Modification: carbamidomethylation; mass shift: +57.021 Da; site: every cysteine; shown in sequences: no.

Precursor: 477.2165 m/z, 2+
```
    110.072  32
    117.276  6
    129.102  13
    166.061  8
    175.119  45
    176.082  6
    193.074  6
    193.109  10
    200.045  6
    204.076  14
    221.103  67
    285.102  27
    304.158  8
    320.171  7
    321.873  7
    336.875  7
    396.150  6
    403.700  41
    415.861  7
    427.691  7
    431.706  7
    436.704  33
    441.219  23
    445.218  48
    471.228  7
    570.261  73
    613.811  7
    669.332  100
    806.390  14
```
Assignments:
175.119,y1
304.158,y2
441.219,y3
570.261,y4
669.332,y5
806.390,y6
403.700,y6++
285.102,b2
221.103,b2-CH4SO
320.171,b3-CH4SO
445.218,parent-CH4SO++
396.150,int EHE
110.072,immonium H
Ranking:
1) M(+15.99)HVEHER, 99%
PTMs: oxidation on M1; Chemical formula: C38H60N14O13S; Explained intensity: 77%; Measured neutral mass: 952.418 Da; Order not fixed by the main ion series: none

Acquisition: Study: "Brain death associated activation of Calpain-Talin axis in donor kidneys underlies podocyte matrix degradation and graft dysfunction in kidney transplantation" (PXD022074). The sample was prepared from Homo sapiens. Peptides were generated by digestion with trypsin. The instrument was Q Exactive HF.